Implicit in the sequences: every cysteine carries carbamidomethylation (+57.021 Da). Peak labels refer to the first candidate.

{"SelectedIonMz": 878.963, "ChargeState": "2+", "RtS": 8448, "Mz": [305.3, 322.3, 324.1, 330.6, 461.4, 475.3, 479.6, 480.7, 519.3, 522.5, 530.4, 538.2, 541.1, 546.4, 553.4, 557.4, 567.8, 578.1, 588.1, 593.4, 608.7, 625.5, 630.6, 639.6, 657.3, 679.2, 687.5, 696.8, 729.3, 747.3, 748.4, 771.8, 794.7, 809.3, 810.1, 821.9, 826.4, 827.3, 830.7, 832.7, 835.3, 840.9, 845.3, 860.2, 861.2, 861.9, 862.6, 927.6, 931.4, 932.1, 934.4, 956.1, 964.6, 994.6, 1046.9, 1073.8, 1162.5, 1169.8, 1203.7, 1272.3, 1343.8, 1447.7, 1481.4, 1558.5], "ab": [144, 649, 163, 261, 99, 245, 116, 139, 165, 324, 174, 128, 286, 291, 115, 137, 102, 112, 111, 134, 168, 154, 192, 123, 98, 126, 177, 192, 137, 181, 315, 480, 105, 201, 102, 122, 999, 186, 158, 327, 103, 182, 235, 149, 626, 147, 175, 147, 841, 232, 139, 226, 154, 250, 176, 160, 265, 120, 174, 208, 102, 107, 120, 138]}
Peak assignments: {"y8": 729.3, "y9": 826.4, "y10": 927.6, "b4": 475.3, "b5": 588.1, "b8": 931.4, "y9 isotope": 827.3}
Rank 1: TMLELLETPPAGEVVTG (90%)
Intensity explained: 20%; Bond coverage: 5 of 16; Observed mass: 1755.911 Da

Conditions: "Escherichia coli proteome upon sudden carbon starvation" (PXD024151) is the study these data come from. In terms of species, the sample is from Escherichia coli. The study compares the proteome of Escherichia coli in exponential growth in LB with cells that were suddenly shifted to carbon-free M9 salts for 4 hours. Each condition has two biological replicates, analysed label-free. The sample: material: cells. Proteins were cut into peptides with trypsin. Data were collected with CID fragmentation on LTQ Orbitrap Elite. Fragments were measured at unit resolution, so match them within 0.5 m/z.